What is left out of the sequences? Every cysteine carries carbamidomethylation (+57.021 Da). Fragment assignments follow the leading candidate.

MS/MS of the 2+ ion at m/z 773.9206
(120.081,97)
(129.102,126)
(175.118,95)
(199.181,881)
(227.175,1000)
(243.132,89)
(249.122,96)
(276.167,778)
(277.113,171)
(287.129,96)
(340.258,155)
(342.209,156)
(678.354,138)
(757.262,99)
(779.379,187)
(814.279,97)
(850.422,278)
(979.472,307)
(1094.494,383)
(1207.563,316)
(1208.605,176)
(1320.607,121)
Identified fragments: 175.118 is y1 | 199.181 is a2 | 227.175 is b2 | 276.167 is y2 | 340.258 is b3 | 678.354 is y6 | 779.379 is y7 | 850.422 is y8 | 979.472 is y9 | 1094.494 is y10 | 1207.563 is y11
Matches: {"ILILDEATSSIDTR": "almost certain, 99%"}
Explained intensity: 77%
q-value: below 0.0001
Protein: ABC transporter, ATP-binding/permease protein (SP_1357, A0A0H2UQN6)
Location: 513-526
Taxon: Streptococcus pneumoniae

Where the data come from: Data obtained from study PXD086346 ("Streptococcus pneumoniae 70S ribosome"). The sample was taken from Streptococcus pneumoniae TIGR4. The study checks for ribosomal protein bL27 and its N-terminal processing in purified 70S ribosomes of Streptococcus pneumoniae. Ribosomes from wild-type TIGR4 are compared with those from a TIGR4 mutant lacking the Prp protease, one run each. Sample details: strain: TIGR4; material: purified 70S ribosome; genotype: wild type; extract: in-gel trypsin digest, three gel slices. Digestion protease: trypsin. For these measurements the instrument was Q Exactive HF.